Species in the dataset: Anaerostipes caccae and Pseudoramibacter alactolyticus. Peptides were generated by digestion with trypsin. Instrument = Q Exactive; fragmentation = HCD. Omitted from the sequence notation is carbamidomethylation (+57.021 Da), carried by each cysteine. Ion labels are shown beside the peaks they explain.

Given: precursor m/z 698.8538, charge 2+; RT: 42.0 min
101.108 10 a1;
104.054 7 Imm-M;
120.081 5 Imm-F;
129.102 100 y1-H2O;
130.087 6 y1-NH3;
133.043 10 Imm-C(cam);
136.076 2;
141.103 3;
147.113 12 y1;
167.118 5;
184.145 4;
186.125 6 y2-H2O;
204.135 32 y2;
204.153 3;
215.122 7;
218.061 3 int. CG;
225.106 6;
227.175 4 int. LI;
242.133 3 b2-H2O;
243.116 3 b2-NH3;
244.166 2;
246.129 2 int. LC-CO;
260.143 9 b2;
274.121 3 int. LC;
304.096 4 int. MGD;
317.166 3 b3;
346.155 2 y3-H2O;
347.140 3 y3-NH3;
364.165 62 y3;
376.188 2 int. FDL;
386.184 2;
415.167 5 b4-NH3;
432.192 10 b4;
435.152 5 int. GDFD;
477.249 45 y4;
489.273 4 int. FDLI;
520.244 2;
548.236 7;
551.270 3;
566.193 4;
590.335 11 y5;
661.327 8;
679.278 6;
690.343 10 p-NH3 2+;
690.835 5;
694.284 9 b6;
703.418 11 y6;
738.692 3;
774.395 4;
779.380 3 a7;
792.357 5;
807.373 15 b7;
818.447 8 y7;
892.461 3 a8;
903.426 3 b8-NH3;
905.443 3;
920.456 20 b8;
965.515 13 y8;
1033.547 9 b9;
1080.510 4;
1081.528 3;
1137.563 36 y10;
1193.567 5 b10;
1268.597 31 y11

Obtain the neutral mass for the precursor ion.
Multiplying (m/z − 1.00728) by 2 gives a neutral mass of 1395.693 Da.

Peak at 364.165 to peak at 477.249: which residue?
The match is leucine or isoleucine (L/I): gap 113.084, residue mass 113.084.

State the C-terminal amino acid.
It is lysine (K).

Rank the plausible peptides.
* KMGDFDLILCGK (almost certain)

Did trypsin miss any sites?
1, after K1.

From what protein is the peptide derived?
Electron transfer flavoprotein small subunit (ANACAC_01351, B0MCQ9, Anaerostipes caccae), residues 131 to 142.

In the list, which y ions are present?
y1, y2, y3, y4, y5, y6, y7, y8, y10 and y11.

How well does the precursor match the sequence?
The calculated m/z is 698.8518, so the error is +2.9 ppm.